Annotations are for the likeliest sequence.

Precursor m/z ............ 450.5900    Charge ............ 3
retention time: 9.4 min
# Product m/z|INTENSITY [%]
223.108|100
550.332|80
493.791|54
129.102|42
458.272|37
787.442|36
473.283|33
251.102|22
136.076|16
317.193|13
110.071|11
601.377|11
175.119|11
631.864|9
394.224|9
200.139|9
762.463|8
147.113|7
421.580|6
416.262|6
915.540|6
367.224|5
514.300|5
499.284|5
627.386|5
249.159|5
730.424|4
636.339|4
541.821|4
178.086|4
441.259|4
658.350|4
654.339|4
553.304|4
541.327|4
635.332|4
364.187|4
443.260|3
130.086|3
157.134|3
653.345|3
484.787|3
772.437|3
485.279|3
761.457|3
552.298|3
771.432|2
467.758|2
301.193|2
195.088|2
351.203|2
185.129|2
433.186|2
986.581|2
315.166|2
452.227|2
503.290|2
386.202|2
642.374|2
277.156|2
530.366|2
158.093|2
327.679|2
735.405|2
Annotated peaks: 136.076 -> immonium Y | 157.134 -> LA-28 internal | 158.093 -> y1-17 | 175.119 -> y1 | 185.129 -> LA internal | 200.139 -> AK internal | 223.108 -> a2 | 249.159 -> YL-28 internal | 251.102 -> b2 | 277.156 -> YL internal | 301.193 -> y6^2+ | 315.166 -> KGE internal | 317.193 -> y3 | 364.187 -> b3 | 367.224 -> y11^3+ | 386.202 -> AKGE internal | 394.224 -> y8^2+ | 416.262 -> y4 | 421.580 -> y12^3+ | 443.260 -> KGEK internal | 458.272 -> y9^2+ | 473.283 -> y5 | 484.787 -> y10-18^2+ | 485.279 -> y10-17^2+ | 493.791 -> y10^2+ | 541.327 -> y11-18^2+ | 541.821 -> y11-17^2+ | 550.332 -> y11^2+ | 601.377 -> y6 | 631.864 -> y12^2+ | 730.424 -> y7 | 787.442 -> y8 | 915.540 -> y9 | 986.581 -> y10
Peptide call: SYLAKGEKGVAAR
Confidence: 0.99
Mods: none | Chemical formula: C59H100N18O18 | Monoisotopic mass: 1348.7463 Da | Error: +1.4 ppm | Matched intensity: 77% | Species: Akkermansia muciniphila | Observed mass: 1348.748 Da

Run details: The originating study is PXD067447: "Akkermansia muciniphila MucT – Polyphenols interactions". Organism(s): Akkermansia muciniphila ATCC BAA-835. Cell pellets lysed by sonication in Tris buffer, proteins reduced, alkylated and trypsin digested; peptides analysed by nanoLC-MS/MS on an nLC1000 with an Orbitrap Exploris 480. Experimental condition: strain: MucT (ATCC BAA-835); material: cells; medium: basal medium; treatment: vehicle control; time: 12 h. Proteins were cut into peptides with trypsin. Precursors were fragmented using HCD; instrument: Orbitrap Exploris 480.